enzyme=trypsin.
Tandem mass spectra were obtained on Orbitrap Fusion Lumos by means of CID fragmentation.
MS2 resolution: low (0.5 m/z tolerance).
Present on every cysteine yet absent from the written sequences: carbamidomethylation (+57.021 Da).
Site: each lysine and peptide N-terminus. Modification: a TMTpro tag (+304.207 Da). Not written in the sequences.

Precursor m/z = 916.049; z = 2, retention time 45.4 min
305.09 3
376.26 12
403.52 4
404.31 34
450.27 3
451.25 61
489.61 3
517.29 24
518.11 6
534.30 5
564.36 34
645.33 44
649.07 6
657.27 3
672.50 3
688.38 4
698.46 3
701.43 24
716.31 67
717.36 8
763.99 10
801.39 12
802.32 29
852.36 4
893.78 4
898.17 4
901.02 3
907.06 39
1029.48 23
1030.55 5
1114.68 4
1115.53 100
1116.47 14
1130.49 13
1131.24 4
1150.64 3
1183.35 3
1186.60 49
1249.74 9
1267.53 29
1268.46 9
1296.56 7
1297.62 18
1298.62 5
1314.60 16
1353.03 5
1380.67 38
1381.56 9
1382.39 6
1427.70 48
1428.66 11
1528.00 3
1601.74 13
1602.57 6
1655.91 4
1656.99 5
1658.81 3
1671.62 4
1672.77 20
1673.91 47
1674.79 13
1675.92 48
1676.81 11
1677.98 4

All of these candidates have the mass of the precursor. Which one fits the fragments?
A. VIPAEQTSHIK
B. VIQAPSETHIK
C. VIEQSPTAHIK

B, that is, VIQAPSETHIK.

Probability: 99%
Peak annotations:
  1115.53 y7
  716.31 b4
  451.25 y1
  1186.60 y8
  1427.70 y10
  645.33 b3
  907.06 precursor-H2O²⁺
  1380.67 b10
  404.31 b1
  564.36 y2
  1267.53 b9
  802.32 y4
  701.43 y3
  517.29 b2
  1029.48 b7
  1297.62 y9-NH3
  1314.60 y9
  1116.47 y7+i
  1130.49 b8
  376.26 a1
  1428.66 y10+i
  1268.46 b9+i
  1381.56 b10+i
  717.36 b4+i
  1296.56 y9-H2O
  518.11 b2+i
  1030.55 b7+i
  1298.62 y9-NH3+i
  688.38 a4
  698.46 b4-H2O